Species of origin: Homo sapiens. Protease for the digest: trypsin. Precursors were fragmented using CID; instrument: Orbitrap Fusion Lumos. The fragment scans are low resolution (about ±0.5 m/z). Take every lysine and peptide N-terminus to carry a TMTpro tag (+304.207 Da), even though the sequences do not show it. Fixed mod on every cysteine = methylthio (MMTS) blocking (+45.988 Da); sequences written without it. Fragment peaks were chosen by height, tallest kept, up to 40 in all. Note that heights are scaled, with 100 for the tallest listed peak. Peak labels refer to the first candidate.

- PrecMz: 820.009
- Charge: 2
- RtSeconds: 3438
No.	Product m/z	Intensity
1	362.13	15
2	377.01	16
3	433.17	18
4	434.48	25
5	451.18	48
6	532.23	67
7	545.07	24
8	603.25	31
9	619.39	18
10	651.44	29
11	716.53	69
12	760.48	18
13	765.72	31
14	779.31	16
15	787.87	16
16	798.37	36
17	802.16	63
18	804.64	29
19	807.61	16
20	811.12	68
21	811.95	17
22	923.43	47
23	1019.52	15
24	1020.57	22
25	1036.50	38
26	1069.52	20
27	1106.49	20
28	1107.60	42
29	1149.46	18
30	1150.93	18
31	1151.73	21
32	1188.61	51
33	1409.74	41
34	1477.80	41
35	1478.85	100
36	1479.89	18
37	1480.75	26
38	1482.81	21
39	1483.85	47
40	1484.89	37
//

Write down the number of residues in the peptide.
It has 11 residues.

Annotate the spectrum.
b1 362.13
b2 433.17
y1 451.18
b3 532.23
b4 603.25
y3 651.44
parent-H2O 2+ 811.12
y6 923.43
y7-NH3 1019.52
y7 1036.50
y8 1107.60
b10 1188.61

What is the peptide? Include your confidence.
1) GAVALGTNSLK (prob. 99%)

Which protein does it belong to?
Nck-associated protein 5-like (NCKAP5L, Q9HCH0), residues 727 to 737.

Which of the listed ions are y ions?
y1, y3, y6, y7 and y8.

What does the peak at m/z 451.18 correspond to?
The ion y1 accounts for m/z 451.18: the last residue (K), charge 1+.

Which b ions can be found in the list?
b1, b2, b3, b4 and b10.